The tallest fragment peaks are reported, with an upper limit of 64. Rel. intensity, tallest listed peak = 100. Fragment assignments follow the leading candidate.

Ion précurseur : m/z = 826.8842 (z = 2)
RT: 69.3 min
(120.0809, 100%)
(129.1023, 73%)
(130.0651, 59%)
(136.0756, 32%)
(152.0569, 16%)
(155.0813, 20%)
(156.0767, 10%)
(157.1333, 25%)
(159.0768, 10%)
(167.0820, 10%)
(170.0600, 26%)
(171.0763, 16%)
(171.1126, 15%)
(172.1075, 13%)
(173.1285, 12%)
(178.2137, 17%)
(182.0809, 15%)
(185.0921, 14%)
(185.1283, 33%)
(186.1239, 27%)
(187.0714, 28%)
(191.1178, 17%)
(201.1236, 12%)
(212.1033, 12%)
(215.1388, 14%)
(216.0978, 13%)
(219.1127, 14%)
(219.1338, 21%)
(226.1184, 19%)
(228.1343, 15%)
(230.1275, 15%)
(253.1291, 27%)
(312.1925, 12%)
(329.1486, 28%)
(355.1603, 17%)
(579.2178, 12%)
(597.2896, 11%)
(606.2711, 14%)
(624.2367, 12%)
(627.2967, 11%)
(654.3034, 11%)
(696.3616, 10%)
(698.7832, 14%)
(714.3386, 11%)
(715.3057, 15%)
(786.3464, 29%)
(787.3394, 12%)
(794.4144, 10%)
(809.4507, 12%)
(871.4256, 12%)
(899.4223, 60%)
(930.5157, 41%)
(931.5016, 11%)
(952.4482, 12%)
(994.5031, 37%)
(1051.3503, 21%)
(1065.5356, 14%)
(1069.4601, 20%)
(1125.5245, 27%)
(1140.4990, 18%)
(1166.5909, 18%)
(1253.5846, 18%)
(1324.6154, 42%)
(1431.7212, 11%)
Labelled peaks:
120.0809,imm(F)
136.0756,imm(Y)
157.1333,a2
182.0809,y1
185.1283,b2
329.1486,y2
355.1603,internal PEQ
627.2967,b11(2+)
654.3034,b12-17(2+)
786.3464,b7
871.4256,a8
899.4223,b8
1125.5245,b10
1253.5846,b11
1324.6154,b12
Best hit: LAGEYDHLPEQAFY [99%]
Mods: none | Explained intensity: 34% | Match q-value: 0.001 | Observed mass: 1651.754 Da | Residues whose order the peaks leave open: L1-A2, G3-H7, P9-E10

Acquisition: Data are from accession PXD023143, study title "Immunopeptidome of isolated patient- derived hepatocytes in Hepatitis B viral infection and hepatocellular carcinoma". Species: Homo sapiens. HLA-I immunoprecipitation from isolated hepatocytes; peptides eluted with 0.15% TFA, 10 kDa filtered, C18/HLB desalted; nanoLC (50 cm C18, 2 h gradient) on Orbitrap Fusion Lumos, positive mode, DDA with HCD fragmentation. Experimental condition: extract: HLA-I bound peptides (immunoprecipitation). Which protease was used? None; the peptides were measured undigested. Setup: Orbitrap Fusion Lumos, HCD.